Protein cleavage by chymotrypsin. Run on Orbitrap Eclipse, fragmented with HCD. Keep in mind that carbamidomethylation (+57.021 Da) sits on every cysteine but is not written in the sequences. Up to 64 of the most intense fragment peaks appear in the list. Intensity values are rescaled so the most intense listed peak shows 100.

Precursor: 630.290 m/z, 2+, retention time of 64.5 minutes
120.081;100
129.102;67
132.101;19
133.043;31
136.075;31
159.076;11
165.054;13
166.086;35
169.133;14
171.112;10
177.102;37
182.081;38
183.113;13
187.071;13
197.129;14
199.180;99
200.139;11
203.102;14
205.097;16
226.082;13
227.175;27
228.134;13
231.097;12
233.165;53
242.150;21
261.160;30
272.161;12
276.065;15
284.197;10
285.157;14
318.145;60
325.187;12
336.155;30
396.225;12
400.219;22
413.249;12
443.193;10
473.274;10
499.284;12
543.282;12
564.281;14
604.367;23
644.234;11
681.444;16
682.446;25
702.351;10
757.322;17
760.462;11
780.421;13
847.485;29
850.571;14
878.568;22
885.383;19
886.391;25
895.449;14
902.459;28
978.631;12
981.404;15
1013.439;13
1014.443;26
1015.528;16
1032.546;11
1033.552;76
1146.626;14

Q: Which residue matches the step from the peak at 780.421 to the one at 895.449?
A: The gap equals 115.028 and corresponds to aspartate (D), which has a residue mass of 115.027.

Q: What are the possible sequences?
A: GFCDTTNKGLF
P(correct): 0.99
Not ruled out: nothing close

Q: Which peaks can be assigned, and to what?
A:
166.086 → y1 +F
780.421 → y7
895.449 → y8 +D
205.097 → b2 +GF
981.404 → b9
261.160 → y2-H2O
177.102 → a2
120.081 → immonium F
133.043 → immonium C(cam)

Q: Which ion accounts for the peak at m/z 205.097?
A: The ion b2 gives the peak at m/z 205.097; it corresponds to the first 2 residues (GF), charge 1+.

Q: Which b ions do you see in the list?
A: b2 and b9.